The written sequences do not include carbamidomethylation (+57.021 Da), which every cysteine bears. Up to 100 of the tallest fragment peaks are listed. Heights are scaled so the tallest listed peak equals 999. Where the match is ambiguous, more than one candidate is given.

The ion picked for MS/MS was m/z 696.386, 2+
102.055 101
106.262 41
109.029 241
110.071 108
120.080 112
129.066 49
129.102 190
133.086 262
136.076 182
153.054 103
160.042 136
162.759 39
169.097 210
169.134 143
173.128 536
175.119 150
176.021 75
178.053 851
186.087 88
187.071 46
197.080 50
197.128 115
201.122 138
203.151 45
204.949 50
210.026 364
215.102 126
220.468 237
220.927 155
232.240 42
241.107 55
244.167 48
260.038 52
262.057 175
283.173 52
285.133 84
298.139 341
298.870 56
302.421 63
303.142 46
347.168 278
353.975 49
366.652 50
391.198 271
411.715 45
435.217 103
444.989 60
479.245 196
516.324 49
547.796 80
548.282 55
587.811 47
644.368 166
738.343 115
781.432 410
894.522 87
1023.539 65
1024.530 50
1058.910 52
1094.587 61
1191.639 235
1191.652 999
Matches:
1. SLPAEIHQVIER (almost certain, 99%)
Calculated monoisotopic mass: 1390.7569 Da | Matched intensity: 36% | Cleavages seen: 8 of 11 | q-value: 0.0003 | Precursor neutral mass: 1390.757 Da | Residues whose order the peaks leave open: S1-L2, V9-E11
Identified fragments: E immonium 102.055, H immonium 110.071, a2 173.128, y1 175.119, b2 201.122, internal-PAE 298.139, y4 516.324, y9^2 547.796, internal-PAEIH 548.282, y10-NH3^2 587.811, y5 644.368, y6 781.432, y7 894.522, y8 1023.539, y9 1094.587, y10 1191.652

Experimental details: Proteolysis was carried out with trypsin. Instrument of acquisition: Orbitrap Fusion. Note that fragments of known charge are reported as if singly charged.